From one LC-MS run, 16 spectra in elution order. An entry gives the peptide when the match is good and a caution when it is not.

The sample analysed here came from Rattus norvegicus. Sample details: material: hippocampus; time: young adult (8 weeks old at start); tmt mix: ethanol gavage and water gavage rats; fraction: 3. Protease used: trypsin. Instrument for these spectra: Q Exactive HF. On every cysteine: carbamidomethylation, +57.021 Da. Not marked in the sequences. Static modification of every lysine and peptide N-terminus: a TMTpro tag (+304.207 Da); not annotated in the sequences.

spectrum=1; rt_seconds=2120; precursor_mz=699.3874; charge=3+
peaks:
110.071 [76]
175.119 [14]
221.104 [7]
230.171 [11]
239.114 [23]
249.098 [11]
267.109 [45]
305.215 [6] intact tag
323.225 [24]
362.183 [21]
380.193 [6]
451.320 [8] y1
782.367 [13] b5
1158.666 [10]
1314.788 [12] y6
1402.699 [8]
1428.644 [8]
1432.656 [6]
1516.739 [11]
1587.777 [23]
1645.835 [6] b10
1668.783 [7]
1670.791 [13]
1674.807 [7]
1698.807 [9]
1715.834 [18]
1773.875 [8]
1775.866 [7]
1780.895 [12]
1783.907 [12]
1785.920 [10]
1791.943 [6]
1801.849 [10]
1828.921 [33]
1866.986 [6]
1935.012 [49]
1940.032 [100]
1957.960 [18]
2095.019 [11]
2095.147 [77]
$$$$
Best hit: GSSMDSSEQKK - about even

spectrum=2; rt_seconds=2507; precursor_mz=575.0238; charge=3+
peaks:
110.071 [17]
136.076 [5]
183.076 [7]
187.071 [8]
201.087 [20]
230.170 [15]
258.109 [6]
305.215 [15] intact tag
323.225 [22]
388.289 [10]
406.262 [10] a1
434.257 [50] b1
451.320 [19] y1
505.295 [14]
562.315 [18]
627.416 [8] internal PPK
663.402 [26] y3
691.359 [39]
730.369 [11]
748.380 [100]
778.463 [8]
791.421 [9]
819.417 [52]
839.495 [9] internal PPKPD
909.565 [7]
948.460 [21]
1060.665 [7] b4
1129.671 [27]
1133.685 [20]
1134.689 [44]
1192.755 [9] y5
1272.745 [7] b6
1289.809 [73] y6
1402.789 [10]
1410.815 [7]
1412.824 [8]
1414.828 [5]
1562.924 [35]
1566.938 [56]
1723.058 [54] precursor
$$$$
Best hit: EPPKPDK - highly likely
Elemental formula: C60[13C]21H134N12[15N]6O21 | Monoisotopic mass: 1722.0498 Da

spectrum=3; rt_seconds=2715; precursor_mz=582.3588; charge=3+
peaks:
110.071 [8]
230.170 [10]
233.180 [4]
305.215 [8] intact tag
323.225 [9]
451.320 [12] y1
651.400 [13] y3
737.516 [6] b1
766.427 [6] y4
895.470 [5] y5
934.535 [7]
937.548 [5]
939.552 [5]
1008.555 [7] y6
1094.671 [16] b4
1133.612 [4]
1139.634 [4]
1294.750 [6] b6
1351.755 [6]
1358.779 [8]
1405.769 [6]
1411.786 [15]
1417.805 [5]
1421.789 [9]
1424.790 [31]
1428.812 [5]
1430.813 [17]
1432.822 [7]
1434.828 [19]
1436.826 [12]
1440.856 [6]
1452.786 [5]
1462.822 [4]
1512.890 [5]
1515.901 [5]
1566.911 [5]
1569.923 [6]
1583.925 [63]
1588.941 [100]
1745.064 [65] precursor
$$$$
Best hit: KLEDAEK - highly likely
Elemental formula: C59[13C]21H136N12[15N]6O23 | Monoisotopic mass: 1744.0552 Da

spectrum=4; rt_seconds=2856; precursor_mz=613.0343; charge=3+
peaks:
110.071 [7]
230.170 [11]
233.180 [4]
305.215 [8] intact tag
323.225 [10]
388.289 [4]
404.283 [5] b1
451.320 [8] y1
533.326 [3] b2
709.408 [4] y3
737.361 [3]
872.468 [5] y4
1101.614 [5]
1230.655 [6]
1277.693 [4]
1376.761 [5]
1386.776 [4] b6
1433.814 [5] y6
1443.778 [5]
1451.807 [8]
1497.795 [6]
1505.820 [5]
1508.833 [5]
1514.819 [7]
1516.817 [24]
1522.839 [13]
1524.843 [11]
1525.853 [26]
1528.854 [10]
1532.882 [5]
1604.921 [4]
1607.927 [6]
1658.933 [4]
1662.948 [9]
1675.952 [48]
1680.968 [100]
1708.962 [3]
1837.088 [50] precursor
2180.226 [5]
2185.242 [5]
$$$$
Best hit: VEKYEEK - highly likely
Elemental formula: C65[13C]21H140N12[15N]6O24 | Monoisotopic mass: 1836.0815 Da

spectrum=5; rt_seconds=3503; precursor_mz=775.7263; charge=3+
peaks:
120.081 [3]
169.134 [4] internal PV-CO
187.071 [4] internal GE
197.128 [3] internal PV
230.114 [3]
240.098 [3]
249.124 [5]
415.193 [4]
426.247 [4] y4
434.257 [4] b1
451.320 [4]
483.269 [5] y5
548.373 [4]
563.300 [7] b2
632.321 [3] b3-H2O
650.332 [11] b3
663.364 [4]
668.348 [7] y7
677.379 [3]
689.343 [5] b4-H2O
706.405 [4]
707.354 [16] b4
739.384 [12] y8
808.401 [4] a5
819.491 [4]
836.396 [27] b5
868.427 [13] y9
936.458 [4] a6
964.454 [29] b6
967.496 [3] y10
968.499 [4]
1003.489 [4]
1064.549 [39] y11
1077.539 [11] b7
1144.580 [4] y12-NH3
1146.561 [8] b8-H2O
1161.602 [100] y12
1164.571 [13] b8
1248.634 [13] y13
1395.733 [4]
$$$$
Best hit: EESGEQLSPPVEAGQGPPGR - almost certain
Elemental formula: C92[13C]7H158N26[15N]2O36 | Monoisotopic mass: 2324.1569 Da

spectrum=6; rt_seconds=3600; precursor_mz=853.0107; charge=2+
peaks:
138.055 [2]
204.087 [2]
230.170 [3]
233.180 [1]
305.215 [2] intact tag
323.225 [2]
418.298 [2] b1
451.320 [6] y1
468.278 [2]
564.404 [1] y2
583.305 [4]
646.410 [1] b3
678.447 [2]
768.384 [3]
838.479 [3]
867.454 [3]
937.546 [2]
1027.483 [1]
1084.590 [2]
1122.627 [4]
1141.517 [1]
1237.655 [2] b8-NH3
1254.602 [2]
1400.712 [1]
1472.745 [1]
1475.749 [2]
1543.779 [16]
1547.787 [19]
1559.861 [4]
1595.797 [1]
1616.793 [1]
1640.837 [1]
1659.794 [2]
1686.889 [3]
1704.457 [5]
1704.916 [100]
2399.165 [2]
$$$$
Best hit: LIDEHTQLK - highly likely
Elemental formula: C64[13C]14H131N15[15N]4O22 | Monoisotopic mass: 1704.0067 Da
Probably mixed in: YDGQVCGGLK (2+, m/z 852.97): b2 583.305, y4 678.447, b4 768.384, y5 838.479, b5 867.454, y6 937.546, b6 1027.483, y8 1122.627

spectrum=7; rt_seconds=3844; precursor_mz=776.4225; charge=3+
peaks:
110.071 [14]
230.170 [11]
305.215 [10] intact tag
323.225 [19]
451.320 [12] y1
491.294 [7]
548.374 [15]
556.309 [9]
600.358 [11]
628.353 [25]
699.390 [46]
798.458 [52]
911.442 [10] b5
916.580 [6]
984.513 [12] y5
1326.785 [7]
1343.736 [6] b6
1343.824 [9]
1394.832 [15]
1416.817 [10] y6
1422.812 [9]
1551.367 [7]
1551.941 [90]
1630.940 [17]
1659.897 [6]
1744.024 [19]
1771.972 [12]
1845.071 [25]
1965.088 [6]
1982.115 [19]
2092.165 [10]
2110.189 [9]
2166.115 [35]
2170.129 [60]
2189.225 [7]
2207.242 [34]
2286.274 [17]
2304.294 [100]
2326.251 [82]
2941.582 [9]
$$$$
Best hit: TFNEDKPFECK - highly likely
Elemental formula: C86[13C]21H166N18[15N]6O30S | Monoisotopic mass: 2326.2449 Da

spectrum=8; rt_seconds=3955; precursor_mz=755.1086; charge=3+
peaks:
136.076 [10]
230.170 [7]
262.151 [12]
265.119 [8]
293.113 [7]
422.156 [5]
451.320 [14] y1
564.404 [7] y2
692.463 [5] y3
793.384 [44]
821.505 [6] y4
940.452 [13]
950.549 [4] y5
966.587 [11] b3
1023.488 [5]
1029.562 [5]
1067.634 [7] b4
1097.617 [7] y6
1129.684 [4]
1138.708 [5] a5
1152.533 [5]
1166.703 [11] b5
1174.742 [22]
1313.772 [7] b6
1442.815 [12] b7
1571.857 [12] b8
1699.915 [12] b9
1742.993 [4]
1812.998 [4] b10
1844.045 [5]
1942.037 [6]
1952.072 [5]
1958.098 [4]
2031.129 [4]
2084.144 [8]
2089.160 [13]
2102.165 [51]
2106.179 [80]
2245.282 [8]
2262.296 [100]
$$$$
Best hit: NKDTVFEEQIK - almost certain
Elemental formula: C83[13C]21H170N18[15N]6O30 | Monoisotopic mass: 2262.3041 Da

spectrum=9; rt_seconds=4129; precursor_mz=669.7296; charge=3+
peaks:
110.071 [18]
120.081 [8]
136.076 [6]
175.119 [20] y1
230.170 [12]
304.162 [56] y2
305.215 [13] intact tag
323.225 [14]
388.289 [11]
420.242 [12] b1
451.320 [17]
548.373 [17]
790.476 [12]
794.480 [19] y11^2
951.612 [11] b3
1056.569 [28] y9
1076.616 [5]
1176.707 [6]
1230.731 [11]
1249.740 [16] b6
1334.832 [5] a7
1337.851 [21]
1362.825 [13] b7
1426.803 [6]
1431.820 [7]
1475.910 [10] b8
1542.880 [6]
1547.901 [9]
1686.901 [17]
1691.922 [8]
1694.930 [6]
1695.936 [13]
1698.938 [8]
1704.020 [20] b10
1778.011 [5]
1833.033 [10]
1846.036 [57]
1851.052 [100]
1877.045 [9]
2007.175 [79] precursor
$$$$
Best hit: DVKPSNILLDER - almost certain
Elemental formula: C76[13C]14H153N19[15N]4O27 | Monoisotopic mass: 2006.1657 Da

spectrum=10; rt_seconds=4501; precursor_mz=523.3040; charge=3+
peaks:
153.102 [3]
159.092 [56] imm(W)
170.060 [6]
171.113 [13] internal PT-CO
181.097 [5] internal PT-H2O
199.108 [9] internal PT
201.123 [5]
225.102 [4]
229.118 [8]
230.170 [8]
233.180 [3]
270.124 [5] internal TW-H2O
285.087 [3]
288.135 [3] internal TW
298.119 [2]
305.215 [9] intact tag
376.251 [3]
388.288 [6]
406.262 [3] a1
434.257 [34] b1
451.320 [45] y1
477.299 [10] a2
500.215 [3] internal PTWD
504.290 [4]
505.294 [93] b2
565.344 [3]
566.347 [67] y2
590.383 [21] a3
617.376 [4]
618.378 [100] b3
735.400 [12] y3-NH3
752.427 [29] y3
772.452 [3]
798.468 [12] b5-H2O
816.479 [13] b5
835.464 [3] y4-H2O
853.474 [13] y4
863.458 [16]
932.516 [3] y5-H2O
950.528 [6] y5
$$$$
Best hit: EALPTWDK - almost certain
Elemental formula: C60[13C]14H116N12[15N]4O20 | Monoisotopic mass: 1566.8903 Da

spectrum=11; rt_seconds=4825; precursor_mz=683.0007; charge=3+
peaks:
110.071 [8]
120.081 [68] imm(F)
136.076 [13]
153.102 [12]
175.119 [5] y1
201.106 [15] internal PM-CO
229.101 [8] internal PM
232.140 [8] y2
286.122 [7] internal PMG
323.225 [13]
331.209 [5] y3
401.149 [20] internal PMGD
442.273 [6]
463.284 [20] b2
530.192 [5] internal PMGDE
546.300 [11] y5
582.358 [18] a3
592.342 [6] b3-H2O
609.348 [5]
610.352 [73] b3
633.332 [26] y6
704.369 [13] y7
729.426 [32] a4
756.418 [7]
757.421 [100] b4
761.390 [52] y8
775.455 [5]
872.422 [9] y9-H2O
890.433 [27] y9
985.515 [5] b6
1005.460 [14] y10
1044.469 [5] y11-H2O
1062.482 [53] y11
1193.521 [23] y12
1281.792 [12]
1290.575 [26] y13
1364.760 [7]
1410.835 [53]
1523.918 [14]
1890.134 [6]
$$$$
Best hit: GTFFPMGDEGASSQVGR - almost certain
Elemental formula: C82[13C]7H136N22[15N]2O29S | Monoisotopic mass: 2045.9801 Da

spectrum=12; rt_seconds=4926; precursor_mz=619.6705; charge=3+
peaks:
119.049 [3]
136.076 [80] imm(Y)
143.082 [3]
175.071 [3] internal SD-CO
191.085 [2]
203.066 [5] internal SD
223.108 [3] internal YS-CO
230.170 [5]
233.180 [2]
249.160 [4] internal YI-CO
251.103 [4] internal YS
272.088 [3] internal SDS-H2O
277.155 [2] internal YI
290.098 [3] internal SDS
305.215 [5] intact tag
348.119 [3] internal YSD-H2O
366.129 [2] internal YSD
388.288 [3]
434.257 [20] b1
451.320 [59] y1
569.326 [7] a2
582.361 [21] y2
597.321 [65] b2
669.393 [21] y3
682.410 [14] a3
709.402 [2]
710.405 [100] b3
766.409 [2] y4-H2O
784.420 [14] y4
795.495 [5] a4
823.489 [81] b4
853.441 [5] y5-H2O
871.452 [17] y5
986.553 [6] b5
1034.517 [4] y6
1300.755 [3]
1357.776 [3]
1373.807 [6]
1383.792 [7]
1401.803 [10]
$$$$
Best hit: EYILYSDSMK - almost certain
Elemental formula: C72[13C]14H135N13[15N]4O25S | Monoisotopic mass: 1855.9887 Da

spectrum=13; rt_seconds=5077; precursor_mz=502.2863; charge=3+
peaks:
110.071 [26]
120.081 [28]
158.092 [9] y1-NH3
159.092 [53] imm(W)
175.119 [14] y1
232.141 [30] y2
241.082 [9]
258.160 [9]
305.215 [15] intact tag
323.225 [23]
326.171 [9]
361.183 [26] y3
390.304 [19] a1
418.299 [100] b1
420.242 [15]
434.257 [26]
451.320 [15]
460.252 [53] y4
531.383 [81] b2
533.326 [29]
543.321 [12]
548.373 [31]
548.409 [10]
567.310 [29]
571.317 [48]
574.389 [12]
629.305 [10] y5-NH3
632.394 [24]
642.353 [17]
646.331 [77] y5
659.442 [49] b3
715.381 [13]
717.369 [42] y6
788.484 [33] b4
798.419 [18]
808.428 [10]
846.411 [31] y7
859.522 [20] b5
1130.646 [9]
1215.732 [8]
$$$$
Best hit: ILQEAWVEGR - almost certain
Elemental formula: C62[13C]7H110N16[15N]2O19 | Monoisotopic mass: 1503.8370 Da

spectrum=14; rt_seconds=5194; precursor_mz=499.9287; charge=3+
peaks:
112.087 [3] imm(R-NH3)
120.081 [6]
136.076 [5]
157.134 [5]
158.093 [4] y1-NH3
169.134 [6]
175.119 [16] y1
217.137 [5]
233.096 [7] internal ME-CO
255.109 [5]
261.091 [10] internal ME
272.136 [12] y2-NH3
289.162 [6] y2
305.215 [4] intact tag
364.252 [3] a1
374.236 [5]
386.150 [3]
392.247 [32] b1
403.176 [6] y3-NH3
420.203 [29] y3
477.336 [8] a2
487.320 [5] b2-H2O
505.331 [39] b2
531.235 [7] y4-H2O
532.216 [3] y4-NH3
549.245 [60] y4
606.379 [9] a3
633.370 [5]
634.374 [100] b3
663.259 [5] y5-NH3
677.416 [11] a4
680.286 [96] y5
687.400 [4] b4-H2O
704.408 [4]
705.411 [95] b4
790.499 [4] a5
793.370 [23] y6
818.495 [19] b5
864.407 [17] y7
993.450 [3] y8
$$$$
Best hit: SIEALMEMNR - almost certain
Elemental formula: C56[13C]7H109N15[15N]2O20S2 | Monoisotopic mass: 1496.7652 Da

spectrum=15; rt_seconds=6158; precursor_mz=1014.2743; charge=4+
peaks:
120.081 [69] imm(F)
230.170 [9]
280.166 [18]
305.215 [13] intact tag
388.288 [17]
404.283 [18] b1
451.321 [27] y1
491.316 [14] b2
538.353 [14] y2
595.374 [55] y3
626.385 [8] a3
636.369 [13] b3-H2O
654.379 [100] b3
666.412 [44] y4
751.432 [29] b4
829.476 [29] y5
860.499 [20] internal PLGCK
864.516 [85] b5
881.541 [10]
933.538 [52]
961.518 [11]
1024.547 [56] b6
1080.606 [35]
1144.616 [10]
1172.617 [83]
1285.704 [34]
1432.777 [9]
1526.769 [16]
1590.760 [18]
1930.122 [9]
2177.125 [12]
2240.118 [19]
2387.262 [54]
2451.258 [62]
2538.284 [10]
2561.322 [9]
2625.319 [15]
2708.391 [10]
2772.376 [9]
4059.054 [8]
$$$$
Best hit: VSYPLCFIFSSPLGCKPEQQMM[+15.9949]YAGSK - about even / VSYPLCFIFSSPLGCKPEQQM[+15.9949]MYAGSK - about even
The fragments leave the site open.

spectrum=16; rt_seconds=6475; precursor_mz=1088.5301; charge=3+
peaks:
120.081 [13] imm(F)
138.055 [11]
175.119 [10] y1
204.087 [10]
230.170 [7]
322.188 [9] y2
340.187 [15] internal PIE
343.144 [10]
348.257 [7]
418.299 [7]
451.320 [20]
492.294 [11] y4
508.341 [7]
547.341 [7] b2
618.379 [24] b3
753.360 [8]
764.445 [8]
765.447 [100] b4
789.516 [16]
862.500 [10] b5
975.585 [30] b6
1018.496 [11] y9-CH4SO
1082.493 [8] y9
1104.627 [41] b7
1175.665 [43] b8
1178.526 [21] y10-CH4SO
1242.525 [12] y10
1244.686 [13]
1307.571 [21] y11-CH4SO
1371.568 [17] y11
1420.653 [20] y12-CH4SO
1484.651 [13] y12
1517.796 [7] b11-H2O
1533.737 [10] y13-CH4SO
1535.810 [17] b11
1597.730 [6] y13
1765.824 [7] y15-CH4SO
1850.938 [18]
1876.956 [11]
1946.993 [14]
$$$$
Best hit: EIAFPIEACVTMLLECGM[+15.9949]QEEGLFR - highly likely
Elemental formula: C136[13C]7H228N32[15N]2O44S4 | Monoisotopic mass: 3262.5707 Da